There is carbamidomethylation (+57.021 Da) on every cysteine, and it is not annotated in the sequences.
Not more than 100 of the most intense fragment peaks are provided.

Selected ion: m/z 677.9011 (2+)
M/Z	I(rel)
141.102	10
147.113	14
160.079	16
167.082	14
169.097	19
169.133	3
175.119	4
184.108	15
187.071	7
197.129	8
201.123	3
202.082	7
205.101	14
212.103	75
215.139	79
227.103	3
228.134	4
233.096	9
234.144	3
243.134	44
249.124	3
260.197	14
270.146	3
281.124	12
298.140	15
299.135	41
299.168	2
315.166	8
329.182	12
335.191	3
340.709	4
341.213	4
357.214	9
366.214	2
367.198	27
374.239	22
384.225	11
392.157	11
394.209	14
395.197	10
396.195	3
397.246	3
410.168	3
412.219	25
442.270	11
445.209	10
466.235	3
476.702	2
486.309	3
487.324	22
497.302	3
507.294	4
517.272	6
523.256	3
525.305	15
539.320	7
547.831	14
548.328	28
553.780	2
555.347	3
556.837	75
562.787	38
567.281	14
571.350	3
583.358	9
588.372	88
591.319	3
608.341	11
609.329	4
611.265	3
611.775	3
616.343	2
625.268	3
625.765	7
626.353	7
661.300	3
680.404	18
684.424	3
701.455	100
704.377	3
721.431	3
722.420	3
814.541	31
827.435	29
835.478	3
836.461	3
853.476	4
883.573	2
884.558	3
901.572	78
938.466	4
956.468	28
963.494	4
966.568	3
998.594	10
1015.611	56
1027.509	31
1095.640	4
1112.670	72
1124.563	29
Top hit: IEPNSLITLNLK - very high, 99%
Elemental formula: C61H107N15O19; Precursor mass error: +0.6 ppm; Matched intensity: 65%; Bonds covered: 10 of 11; Order not shown by the fragments: I1-E2
Ions assigned: 147.113 y1; 184.108 int PN-28; 201.123 int SL; 202.082 int NS; 212.103 int PN; 215.139 a2; 227.103 int EP; 228.134 int LN; 243.134 b2; 260.197 y2; 281.124 int PNS-18; 299.135 int PNS; 315.166 int NSL; 329.182 int TLN; 357.214 y3-17; 374.239 y3; 412.219 int PNSL; 487.324 y4; 523.256 b5-18; 525.305 int PNSLI; 547.831 y10-18^2; 548.328 y10-17^2; 556.837 y10^2; 571.350 y5-17; 588.372 y5; 626.353 int PNSLIT; 684.424 y6-17; 701.455 y6; 814.541 y7; 901.572 y8; 998.594 y9-17; 1015.611 y9; 1095.640 y10-17; 1112.670 y10

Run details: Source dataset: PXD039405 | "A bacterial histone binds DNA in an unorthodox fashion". Sample details: organism: Bdellovibrio bacteriovorus; material: cells; extract: whole cell extract; method: Q Exactive, HCD, 120 min gradient. Protein cleavage by trypsin. For these spectra the fragmentation method was HCD.